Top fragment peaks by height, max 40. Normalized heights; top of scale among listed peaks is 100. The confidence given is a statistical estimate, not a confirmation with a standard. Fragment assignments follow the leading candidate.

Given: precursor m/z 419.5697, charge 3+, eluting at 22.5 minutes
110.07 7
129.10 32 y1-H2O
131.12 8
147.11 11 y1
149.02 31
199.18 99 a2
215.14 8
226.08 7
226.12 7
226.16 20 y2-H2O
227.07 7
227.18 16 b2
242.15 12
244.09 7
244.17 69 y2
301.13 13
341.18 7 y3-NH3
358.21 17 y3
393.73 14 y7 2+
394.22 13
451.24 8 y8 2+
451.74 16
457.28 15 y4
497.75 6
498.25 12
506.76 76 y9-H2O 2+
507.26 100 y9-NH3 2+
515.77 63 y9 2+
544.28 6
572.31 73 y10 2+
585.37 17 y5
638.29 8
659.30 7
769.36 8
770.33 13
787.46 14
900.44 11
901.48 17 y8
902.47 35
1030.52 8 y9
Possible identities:
#1 IIQ(+0.98)DSNKVNPK (prob. 0.80)
#2 IIQDSN(+0.98)KVNPK (prob. 0.15)
From protein: Dedicator of cytokinesis protein 10 (DOCK10, Q96BY6) | Organism: Homo sapiens | Observed mass: 1255.687 Da

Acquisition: Species sampled: Homo sapiens. Proteins were digested with trypsin. Fragmentation: HCD.